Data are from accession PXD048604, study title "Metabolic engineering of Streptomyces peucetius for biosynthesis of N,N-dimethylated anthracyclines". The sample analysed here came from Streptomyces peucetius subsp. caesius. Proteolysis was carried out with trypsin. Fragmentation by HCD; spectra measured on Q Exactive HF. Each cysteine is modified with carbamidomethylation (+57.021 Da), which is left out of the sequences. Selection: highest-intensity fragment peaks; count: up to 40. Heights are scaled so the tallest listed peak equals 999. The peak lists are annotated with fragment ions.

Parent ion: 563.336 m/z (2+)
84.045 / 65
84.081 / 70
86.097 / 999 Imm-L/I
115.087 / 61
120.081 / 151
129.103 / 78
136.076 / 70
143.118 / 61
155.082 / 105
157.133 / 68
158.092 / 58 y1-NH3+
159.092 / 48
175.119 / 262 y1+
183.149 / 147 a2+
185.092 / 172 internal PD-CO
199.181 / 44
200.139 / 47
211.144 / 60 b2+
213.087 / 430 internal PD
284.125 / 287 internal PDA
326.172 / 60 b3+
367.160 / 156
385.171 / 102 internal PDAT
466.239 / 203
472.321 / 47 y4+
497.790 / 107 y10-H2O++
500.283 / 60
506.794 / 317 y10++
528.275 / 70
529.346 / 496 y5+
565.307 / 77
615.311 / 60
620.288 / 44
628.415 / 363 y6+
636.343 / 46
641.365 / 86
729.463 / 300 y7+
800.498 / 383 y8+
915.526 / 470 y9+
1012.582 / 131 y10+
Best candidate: IPDATVGALLR
P(correct): 0.99
Also possible: none in contention
Elemental formula: C50H88N14O15; Theoretical neutral mass: 1124.6554 Da; Intensity explained: 76%; Bond coverage: 8 of 10; Species: Streptomyces peucetius; Measured neutral mass: 1124.657 Da; Residues whose order the peaks leave open: A8-L10